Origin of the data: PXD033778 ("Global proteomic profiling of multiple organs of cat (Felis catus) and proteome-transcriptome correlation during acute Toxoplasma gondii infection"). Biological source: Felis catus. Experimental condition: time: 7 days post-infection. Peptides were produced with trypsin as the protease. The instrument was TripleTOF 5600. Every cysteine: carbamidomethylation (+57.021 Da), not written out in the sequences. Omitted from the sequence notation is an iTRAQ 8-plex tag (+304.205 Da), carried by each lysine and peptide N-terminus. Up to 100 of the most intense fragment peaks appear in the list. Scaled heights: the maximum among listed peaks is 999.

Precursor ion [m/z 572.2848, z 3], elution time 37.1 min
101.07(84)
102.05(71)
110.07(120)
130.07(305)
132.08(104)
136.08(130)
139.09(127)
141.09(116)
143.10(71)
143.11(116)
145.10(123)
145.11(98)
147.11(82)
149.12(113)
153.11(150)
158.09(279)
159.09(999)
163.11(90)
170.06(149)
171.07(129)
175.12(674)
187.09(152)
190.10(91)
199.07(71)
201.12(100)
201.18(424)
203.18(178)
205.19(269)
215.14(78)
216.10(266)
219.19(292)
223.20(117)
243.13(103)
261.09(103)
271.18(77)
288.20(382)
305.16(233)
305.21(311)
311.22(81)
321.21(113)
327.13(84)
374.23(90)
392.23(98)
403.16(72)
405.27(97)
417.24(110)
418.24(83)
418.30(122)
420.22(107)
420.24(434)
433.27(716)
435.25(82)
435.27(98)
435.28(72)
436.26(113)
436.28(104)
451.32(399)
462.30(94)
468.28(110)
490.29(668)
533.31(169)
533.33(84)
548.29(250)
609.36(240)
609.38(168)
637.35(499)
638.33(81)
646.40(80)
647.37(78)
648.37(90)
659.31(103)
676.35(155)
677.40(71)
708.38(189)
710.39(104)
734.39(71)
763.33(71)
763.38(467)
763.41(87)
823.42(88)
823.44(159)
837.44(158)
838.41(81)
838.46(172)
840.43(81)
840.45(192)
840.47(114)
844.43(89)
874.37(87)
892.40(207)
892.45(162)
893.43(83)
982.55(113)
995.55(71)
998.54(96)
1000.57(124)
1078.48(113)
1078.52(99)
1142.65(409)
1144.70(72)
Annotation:
101.07  Q immonium
102.05  E immonium
158.09  y1-NH3
159.09  W immonium
175.12  y1
271.18  y2-NH3
288.20  y2
403.16  int WES
417.24  y3
433.27  b1
462.30  a2
490.29  b2
548.29  y4
609.38  a3
637.35  b3
659.31  y5-NH3
676.35  y5
763.38  y6
823.44  b4
892.40  y7
1078.48  y8
Suggested sequence: QGFWESQMELR
Estimated probability: 99%
Formula: C69[13C]7H115N20[15N]O22S; Monoisotopic mass: 1713.8451 Da; Precursor mass error: -7.3 ppm; Intensity explained: 37%; Bonds covered: 10 of 10; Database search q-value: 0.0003; Source protein: Thromboxane-A synthase (TBXAS1, A0ABI7ZED7); Protein positions: 62-72; Protein's organism: Felis catus; Stretches of unproven order: none